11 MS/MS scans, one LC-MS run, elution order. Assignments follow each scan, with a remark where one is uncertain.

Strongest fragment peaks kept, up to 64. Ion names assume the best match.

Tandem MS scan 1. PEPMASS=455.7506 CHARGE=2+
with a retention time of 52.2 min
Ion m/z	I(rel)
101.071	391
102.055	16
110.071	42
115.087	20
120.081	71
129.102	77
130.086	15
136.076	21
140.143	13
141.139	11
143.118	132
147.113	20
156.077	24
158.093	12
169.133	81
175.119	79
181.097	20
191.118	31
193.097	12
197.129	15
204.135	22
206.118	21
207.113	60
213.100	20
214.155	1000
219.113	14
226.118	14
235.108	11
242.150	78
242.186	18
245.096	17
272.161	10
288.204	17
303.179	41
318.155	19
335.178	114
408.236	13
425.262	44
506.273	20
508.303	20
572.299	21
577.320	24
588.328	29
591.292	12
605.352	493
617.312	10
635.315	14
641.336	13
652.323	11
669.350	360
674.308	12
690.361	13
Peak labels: [(175.119, "y1"), (288.204, "y2"), (425.262, "y3"), (572.299, "y4"), (669.350, "y5"), (335.178, "y5^2+"), (242.150, "b2"), (158.093, "y1-17"), (408.236, "y3-17"), (508.303, "y4-64"), (605.352, "y5-64"), (652.323, "y5-17"), (303.179, "y5-64^2+"), (101.071, "a1"), (214.155, "a2"), (245.096, "int(PM[+15.9949])"), (110.071, "imm H")]
Call: [+57.0215]-ALPM[+15.9949]HIR
How sure: fair

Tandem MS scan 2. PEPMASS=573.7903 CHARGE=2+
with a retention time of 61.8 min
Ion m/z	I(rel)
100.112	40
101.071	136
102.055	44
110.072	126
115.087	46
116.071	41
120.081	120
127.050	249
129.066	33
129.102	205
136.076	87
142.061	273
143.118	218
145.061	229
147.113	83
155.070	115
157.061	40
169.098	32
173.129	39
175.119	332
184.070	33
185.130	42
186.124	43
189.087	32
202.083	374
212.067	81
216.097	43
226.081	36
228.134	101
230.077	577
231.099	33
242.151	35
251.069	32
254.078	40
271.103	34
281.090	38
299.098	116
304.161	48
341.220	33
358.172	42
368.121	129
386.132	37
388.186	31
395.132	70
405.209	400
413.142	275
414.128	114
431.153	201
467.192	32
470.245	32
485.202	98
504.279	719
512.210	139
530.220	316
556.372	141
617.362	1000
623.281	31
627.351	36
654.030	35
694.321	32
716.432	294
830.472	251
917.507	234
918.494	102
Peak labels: [(175.119, "y1"), (304.161, "y2"), (405.209, "y3"), (504.279, "y4"), (617.362, "y5"), (716.432, "y6"), (830.472, "y7"), (917.507, "y8"), (230.077, "b2"), (431.153, "b4"), (530.220, "b5"), (388.186, "y3-17"), (212.067, "b2-18"), (299.098, "b3-18"), (413.142, "b4-18"), (414.128, "b4-17"), (512.210, "b5-18"), (145.061, "a1"), (202.083, "a2"), (231.099, "int(TE)"), (358.172, "int(GSNV)"), (102.055, "imm E")]
Call: [+57.0215]-DGSNVIVTER
How sure: tentative
Alternative assignments: D[+57.0215]GSNVIVTER (speculative)

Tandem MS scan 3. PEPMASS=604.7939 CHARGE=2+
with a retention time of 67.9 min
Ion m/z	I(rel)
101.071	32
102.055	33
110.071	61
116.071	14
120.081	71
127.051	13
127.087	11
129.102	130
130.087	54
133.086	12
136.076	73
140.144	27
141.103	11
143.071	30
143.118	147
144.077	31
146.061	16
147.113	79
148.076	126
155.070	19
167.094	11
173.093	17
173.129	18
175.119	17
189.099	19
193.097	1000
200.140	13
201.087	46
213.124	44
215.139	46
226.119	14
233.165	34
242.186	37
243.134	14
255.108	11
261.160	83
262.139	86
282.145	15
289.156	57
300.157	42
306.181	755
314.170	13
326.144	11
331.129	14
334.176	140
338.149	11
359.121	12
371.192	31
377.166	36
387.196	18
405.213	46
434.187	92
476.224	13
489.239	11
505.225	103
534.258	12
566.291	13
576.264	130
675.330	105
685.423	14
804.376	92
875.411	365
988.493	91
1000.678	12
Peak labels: [(147.113, "y1"), (262.139, "y2"), (377.166, "y3"), (434.187, "y4"), (505.225, "y5"), (576.264, "y6"), (675.330, "y7"), (804.376, "y8"), (875.411, "y9"), (988.493, "y10"), (334.176, "b2"), (405.213, "b3"), (534.258, "b4"), (129.102, "y1-18"), (130.087, "y1-17"), (193.097, "a1"), (306.181, "a2"), (173.093, "int(AE-28)"), (201.087, "int(AE)"), (282.145, "int(AEV-18)"), (300.157, "int(AEV)"), (314.170, "int(LAE)"), (359.121, "int(AGDD)"), (371.192, "int(AEVA)"), (102.055, "imm E"), (136.076, "imm Y")]
Call: [+57.0215]-YLAEVAAGDDK
How sure: good

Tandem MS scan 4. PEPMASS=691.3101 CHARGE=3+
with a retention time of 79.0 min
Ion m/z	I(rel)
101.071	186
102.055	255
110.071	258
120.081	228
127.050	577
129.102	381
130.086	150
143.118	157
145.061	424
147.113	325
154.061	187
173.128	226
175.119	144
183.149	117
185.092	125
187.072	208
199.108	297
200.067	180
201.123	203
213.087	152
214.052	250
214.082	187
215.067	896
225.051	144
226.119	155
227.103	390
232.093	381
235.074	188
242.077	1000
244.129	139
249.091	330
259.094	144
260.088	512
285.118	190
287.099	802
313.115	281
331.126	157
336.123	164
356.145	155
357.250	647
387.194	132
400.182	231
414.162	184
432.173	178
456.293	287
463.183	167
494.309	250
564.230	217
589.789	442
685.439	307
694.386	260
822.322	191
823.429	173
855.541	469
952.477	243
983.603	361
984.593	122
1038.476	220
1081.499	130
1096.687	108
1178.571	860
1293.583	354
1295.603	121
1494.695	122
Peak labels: [(147.113, "y1"), (357.250, "y3"), (494.309, "y4"), (694.386, "y6"), (823.429, "y7"), (952.477, "y8"), (1178.571, "y10"), (589.789, "y10^2+"), (260.088, "b2"), (331.126, "b3"), (432.173, "b4"), (129.102, "y1-18"), (130.086, "y1-17"), (242.077, "b2-18"), (313.115, "b3-18"), (414.162, "b4-18"), (145.061, "a1"), (232.093, "a2"), (173.128, "int(SL-28)"), (185.092, "int(DP-28)"), (199.108, "int(PE-28)"), (201.123, "int(SL)"), (213.087, "int(DP)"), (227.103, "int(PE)"), (235.074, "int(M[+15.9949]S)"), (249.091, "int(TM[+15.9949])"), (259.094, "int(EE)"), (336.123, "int(TM[+15.9949]S)"), (356.145, "int(PEE)"), (463.183, "int(M[+15.9949]SLD)"), (102.055, "imm E"), (110.071, "imm H")]
Call: [+57.0215]-DSATM[+15.9949]SLDPEEEAEHPIK
How sure: fair

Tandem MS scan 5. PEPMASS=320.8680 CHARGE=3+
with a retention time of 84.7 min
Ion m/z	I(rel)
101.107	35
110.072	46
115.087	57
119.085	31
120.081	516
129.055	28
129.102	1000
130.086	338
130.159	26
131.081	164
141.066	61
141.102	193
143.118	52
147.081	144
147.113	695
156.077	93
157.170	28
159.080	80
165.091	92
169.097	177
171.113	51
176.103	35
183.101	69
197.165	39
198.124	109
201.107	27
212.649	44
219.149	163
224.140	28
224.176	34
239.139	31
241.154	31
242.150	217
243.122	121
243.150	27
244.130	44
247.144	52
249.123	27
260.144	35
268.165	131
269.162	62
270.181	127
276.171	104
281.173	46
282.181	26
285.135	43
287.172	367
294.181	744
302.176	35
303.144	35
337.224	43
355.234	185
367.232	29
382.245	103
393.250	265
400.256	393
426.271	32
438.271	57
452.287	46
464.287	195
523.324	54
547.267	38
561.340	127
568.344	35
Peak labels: [(147.113, "y1"), (294.181, "y2"), (393.250, "y3"), (464.287, "y4"), (561.340, "y5"), (281.173, "y5^2+"), (287.172, "b2"), (400.256, "b3"), (568.344, "b5"), (129.102, "y1-18"), (130.086, "y1-17"), (276.171, "y2-18"), (269.162, "b2-18"), (382.245, "b3-18"), (131.081, "a1"), (141.102, "int(PA-28)"), (143.118, "int(AV-28)"), (169.097, "int(PA)"), (171.113, "int(AV)"), (219.149, "int(VF-28)"), (247.144, "int(VF)"), (268.165, "int(PAV)"), (282.181, "int(IPA)"), (101.107, "imm K"), (120.081, "imm F")]
Call: [+57.0215]-TKIPAVFK
How sure: fair

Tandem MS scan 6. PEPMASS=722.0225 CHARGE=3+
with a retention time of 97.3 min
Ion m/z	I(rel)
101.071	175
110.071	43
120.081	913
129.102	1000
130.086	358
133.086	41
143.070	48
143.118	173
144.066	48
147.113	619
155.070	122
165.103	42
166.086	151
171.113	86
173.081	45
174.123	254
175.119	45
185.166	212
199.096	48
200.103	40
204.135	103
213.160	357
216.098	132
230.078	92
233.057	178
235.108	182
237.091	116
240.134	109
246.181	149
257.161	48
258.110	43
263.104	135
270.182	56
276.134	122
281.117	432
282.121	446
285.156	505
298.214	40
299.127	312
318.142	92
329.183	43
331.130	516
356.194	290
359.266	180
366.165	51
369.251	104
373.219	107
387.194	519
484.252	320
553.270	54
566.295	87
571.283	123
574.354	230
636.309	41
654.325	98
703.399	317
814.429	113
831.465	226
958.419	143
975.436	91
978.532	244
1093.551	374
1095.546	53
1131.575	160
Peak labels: [(147.113, "y1"), (246.181, "y2"), (359.266, "y3"), (574.354, "y5"), (703.399, "y6"), (831.465, "y7"), (978.532, "y8"), (1093.551, "y9"), (285.156, "b2"), (356.194, "b3"), (484.252, "b4"), (571.283, "b5"), (958.419, "b9"), (130.086, "y1-17"), (814.429, "y7-17"), (553.270, "b5-18"), (654.325, "b6-18"), (129.102, "a1"), (257.161, "a2"), (143.118, "int(GL-28)"), (171.113, "int(GL)"), (185.166, "int(LV-28)"), (200.103, "int(QA)"), (213.160, "int(LV)"), (216.098, "int(QS)"), (230.078, "int(ND)"), (235.108, "int(DF-28)"), (258.110, "int(QE)"), (263.104, "int(DF)"), (276.134, "int(FQ)"), (329.183, "int(SQL)"), (101.071, "imm Q"), (120.081, "imm F")]
Call: [+57.0215]-VQAQSTNDGLDFQESQLVK
How sure: fair

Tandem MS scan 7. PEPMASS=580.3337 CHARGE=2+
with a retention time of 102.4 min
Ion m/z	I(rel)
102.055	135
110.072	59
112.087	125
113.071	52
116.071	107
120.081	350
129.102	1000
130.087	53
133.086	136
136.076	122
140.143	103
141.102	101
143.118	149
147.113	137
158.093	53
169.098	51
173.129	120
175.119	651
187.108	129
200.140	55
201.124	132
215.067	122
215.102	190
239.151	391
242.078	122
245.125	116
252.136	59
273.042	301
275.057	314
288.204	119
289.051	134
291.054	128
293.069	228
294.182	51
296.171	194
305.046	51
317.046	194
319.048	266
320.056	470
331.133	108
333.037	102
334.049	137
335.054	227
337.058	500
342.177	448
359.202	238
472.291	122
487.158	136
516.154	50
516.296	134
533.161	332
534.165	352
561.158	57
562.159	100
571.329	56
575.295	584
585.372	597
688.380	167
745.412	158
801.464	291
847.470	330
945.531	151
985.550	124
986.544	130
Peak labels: [(175.119, "y1"), (359.202, "y3"), (472.291, "y4"), (585.372, "y5"), (847.470, "y7"), (575.295, "b4"), (688.380, "b5"), (801.464, "b6"), (985.550, "b8"), (158.093, "y1-17"), (245.125, "y2-17"), (342.177, "y3-17"), (986.544, "y8-17"), (296.171, "b2-17"), (129.102, "a1"), (571.329, "precursor-18^2+"), (112.087, "imm R-17"), (120.081, "imm F")]
Call: [+57.0215]-VRFDILPSR
How sure: fair

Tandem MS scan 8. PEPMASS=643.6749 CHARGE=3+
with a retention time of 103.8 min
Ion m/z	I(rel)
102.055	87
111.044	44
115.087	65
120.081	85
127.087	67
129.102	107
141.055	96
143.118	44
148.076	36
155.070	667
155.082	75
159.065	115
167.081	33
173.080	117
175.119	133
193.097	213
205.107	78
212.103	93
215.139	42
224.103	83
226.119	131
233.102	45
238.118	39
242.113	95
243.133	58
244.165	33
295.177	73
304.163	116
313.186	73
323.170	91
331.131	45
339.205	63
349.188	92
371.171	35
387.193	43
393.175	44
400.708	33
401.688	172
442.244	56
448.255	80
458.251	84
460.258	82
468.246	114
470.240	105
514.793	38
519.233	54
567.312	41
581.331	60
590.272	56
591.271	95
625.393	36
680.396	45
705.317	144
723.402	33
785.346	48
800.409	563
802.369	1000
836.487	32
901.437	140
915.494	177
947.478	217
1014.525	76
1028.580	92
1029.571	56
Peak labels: [(175.119, "y1"), (304.163, "y2"), (591.271, "y5"), (705.317, "y6"), (802.369, "y7"), (401.688, "y7^2+"), (901.437, "y8"), (1014.525, "y9"), (349.188, "b2"), (448.255, "b3"), (915.494, "b7"), (458.251, "b7^2+"), (1028.580, "b8"), (514.793, "b8^2+"), (785.346, "y7-17"), (393.175, "y7-17^2+"), (193.097, "a1"), (339.205, "int(PQL)"), (468.246, "int(PQLE)"), (581.331, "int(PQLEI)"), (680.396, "int(PQLEIV)"), (102.055, "imm E")]
Call: [+57.0215]-YKVPQLEIVPNSAEER
How sure: fair

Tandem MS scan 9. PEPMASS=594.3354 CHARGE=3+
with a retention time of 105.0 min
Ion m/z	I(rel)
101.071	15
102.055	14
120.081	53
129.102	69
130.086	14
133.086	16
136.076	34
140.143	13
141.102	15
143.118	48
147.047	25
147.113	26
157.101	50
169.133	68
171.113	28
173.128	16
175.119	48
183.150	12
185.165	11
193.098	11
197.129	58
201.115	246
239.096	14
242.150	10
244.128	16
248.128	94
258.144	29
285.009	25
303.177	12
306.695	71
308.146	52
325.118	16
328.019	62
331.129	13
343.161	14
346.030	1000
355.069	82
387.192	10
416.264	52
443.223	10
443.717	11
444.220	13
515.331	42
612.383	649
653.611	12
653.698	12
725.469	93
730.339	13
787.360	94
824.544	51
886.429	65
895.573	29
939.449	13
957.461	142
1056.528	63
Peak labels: [(175.119, "y1"), (303.177, "y2"), (416.264, "y3"), (515.331, "y4"), (612.383, "y5"), (306.695, "y5^2+"), (725.469, "y6"), (824.544, "y7"), (895.573, "y8"), (443.223, "b3"), (730.339, "b6"), (787.360, "b7"), (886.429, "b8"), (443.717, "b8^2+"), (957.461, "b9"), (1056.528, "b10"), (939.449, "b9-18"), (343.161, "int(ADGV)"), (101.071, "imm Q")]
Call: KE[+57.0215]QTADGVAVIPVLQR
How sure: speculative
Alternative assignments: KEQTAD[+57.0215]GVAVIPVLQR (speculative); [+57.0215]-KEQTADGVAVIPVLQR (speculative)

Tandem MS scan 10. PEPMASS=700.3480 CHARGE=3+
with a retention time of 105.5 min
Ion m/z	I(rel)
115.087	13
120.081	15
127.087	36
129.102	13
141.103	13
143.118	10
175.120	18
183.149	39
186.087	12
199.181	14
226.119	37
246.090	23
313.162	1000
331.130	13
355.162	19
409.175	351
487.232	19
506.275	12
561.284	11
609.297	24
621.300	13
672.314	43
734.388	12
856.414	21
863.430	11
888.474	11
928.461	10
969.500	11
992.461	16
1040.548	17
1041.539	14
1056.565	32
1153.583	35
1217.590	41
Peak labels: [(175.120, "y1"), (506.275, "y4"), (621.300, "y5"), (734.388, "y6"), (863.430, "y7"), (992.461, "y8"), (1217.590, "y10"), (609.297, "y10^2+"), (246.090, "b2"), (487.232, "b5"), (672.314, "b7"), (1153.583, "y10-64")]
Call: [+43.0058]-AMAGLGQPLPQEELDAM[+15.9949]IR
How sure: tentative

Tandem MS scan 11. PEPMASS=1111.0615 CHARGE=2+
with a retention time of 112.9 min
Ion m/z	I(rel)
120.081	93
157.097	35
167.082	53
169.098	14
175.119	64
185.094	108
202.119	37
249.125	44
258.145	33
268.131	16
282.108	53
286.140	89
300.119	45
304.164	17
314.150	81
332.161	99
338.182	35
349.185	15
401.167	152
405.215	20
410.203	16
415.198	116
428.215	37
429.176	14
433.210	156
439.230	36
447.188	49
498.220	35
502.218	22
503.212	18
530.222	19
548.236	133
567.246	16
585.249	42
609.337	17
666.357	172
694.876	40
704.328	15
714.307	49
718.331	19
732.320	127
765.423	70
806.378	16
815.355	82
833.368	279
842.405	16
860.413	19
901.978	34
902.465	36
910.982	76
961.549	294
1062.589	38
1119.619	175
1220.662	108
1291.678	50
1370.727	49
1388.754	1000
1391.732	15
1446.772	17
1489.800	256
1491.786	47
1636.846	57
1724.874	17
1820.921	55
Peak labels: [(175.119, "y1"), (338.182, "y2"), (439.230, "y3"), (609.337, "y5"), (666.357, "y6"), (765.423, "y7"), (961.549, "y9"), (1062.589, "y10"), (1119.619, "y11"), (1220.662, "y12"), (1388.754, "y14"), (694.876, "y14^2+"), (1489.800, "y15"), (910.982, "y18^2+"), (286.140, "b3"), (401.167, "b4"), (498.220, "b5"), (585.249, "b6"), (732.320, "b7"), (833.368, "b8"), (1370.727, "y14-18"), (901.978, "y18-18^2+"), (902.465, "y18-17^2+"), (268.131, "b3-18"), (567.246, "b6-18"), (714.307, "b7-18"), (815.355, "b8-18"), (258.145, "a3"), (704.328, "a7"), (157.097, "int(VG)"), (167.082, "int(PS-18)"), (169.098, "int(PA)"), (185.094, "int(PS)"), (249.125, "int(FT)"), (282.108, "int(DPS-18)"), (300.119, "int(DPS)"), (314.150, "int(PSF-18)"), (332.161, "int(PSF)"), (428.215, "int(PATGT)"), (433.210, "int(PSFT)"), (447.188, "int(DPSF)"), (120.081, "imm F")]
Call: DGLDPSFTPATGTPVVGGLTYR
How sure: firm

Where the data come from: Organism of origin: Homo sapiens. Tape-stripped stratum corneum; RapiGest extraction with sonication and heating, TCEP reduction, iodoacetamide alkylation, trypsin digestion, Oasis HLB desalting; label-free LC-MS/MS on Q Exactive. The sample: material: skin stratum corneum (tape strip); clinical group: actinic keratosis lesion. Proteins were proteolysed with trypsin. Acquisition details: instrument Q Exactive, fragmentation HCD.